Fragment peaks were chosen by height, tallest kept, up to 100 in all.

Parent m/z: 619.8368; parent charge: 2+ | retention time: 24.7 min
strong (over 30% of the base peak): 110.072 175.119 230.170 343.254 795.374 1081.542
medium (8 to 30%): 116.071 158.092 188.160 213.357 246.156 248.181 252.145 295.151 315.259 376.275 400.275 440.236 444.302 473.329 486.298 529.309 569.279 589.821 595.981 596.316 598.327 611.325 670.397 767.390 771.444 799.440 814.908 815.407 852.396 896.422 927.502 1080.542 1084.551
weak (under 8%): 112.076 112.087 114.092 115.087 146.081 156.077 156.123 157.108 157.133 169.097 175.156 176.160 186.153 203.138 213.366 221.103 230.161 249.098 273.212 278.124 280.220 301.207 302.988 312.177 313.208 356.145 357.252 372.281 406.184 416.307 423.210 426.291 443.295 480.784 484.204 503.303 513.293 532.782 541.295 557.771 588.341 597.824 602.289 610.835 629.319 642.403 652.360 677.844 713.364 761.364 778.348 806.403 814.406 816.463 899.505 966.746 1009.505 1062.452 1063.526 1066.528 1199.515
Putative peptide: (+229.16)-LTPEEQHR
Confidence: near certain
Modifications: a TMT 6/10/11-plex tag on the N-terminus; Calculated mass: 1237.6618 Da; Error: -2.2 ppm; Share of listed intensity explained: 49%; Bonds covered: 6 of 7; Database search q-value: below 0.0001; Protein: Reticulocalbin-2 (RCN2, A0A3Q2HWB7); Position in protein: 57-64; Taxon: Equus caballus; Neutral mass: 1237.659 Da
Peak assignments:
110.072  Imm-H
112.087  Imm-R-NH3
157.108  y1-H2O
158.092  y1-NH3
175.119  y1
230.170  cleaved tag
295.151  y2-NH3
312.177  y2
315.259  a1
343.254  b1
356.145  int(PEE)
416.307  a2
423.210  y3-NH3
426.291  b2-H2O
440.236  y3
444.302  b2
484.204  int(PEEQ)
532.782  b7^2+
569.279  y4
610.835  precursor-H2O^2+
611.325  precursor-NH3^2+
642.403  a4
670.397  b4
771.444  a5
778.348  y6-NH3
795.374  y6
799.440  b5
896.422  y7
899.505  a6
927.502  b6

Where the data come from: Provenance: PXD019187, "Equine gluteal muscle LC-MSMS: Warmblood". Taxonomy: Equus caballus. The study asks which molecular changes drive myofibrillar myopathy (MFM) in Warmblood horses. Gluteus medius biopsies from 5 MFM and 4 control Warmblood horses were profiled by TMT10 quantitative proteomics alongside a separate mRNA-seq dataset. Experimental condition: strain: Warmblood; material: gluteus medius muscle; mixed groups: myofibrillar myopathy and control horses in one TMT10 set; extract: RIPA buffer protein extract, tryptic peptides. Digestion was done with trypsin. Instrument used: Q Exactive HF.